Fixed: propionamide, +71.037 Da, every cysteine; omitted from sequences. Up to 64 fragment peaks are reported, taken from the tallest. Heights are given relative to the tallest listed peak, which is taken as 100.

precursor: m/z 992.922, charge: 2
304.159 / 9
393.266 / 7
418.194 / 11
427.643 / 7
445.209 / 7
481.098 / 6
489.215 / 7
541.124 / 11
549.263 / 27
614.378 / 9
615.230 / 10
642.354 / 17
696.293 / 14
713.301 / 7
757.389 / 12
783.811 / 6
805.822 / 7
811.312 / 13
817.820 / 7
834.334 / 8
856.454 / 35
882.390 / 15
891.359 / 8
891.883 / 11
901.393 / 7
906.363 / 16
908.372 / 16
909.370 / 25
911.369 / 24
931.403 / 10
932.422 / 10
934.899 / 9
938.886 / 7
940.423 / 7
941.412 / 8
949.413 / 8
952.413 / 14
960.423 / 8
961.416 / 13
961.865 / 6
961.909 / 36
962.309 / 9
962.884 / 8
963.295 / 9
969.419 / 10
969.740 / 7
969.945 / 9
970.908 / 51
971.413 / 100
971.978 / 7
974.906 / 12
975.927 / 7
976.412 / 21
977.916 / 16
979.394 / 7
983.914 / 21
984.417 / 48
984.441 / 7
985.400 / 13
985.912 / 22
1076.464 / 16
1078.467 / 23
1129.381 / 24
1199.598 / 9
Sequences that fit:
1) GFIGPGIDVPAPDM[+15.9949]STGER + an iron(III) ion in place of three protons (+52.911 Da) (site open) (0.90)
Source protein: Glutamate dehydrogenase 1, mitochondrial (GLUD1, P00367)
Residues: 213-231
Neutral mass: 1983.829 Da
Fragment assignments: y2 = 304.159 | y4-NH3 = 445.209 | y5 = 549.263 | b7 = 642.354 | y6 = 696.293 | y15^2+ = 805.822 | y7 = 811.312 | y16^2+ = 834.334 | b9-H2O = 891.359 | y8 = 908.372 | b9 = 909.370 | y9-H2O = 961.416 | y9 = 979.394 | prec-H2O^2+ = 983.914 | prec-NH3^2+ = 984.417 | y10 = 1076.464

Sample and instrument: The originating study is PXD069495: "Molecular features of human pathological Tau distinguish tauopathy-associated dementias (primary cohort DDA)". Sample organism: Homo sapiens. Recorded for this sample: material: cerebral cortex; clinical group: chronic traumatic encephalopathy; extract: sarkosyl-insoluble fraction. Protease: trypsin. The instrument used was timsTOF Pro.